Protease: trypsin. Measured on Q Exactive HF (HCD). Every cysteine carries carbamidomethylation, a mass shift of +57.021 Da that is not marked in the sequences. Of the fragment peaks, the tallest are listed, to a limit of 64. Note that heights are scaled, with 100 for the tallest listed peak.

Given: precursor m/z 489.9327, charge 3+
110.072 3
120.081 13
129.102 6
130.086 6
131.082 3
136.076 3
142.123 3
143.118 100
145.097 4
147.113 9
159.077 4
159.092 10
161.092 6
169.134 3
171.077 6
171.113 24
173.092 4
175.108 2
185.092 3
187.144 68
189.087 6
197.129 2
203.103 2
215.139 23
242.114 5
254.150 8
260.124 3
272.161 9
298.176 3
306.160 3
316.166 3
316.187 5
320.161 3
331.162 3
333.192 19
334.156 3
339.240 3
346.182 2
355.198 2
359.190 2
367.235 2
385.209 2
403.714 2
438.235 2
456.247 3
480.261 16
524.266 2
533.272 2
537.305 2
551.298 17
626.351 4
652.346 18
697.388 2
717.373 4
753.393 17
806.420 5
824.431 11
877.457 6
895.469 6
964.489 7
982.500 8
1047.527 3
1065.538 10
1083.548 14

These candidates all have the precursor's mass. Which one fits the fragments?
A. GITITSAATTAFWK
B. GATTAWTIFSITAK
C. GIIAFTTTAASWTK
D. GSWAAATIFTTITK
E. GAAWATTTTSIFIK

Which one? A, GITITSAATTAFWK. Totals of matched b and y ions: 12 for A, 2 for B, 2 for C, 1 for D and 1 for E.

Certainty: confident
Annotated peaks:
147.113,y1
333.192,y2
480.261,y3
551.298,y4
652.346,y5
753.393,y6
824.431,y7
895.469,y8
982.500,y9
1083.548,y10
171.113,b2
272.161,b3
129.102,y1-H2O
130.086,y1-NH3
316.166,y2-NH3
806.420,y7-H2O
403.714,y7-H2O^2
877.457,y8-H2O
964.489,y9-H2O
1065.538,y10-H2O
533.272,y10-H2O^2
254.150,b3-H2O
367.235,b4-H2O
626.351,b7-H2O
697.388,b8-H2O
143.118,a2
131.082,internal SA-CO
145.097,internal AT-CO
159.077,internal SA
161.092,internal TS-CO
171.077,internal TS-H2O
173.092,internal AT
175.108,internal TT-CO
185.092,internal TT-H2O
187.144,internal IT-CO
189.087,internal TS
197.129,internal IT-H2O
203.103,internal TT
215.139,internal IT
242.114,internal TSA-H2O
260.124,internal TSA
298.176,internal TIT-H2O
306.160,internal FW-CO
316.187,internal TIT
320.161,internal TAF
331.162,internal TSAA
334.156,internal FW
120.081,immonium F
159.092,immonium W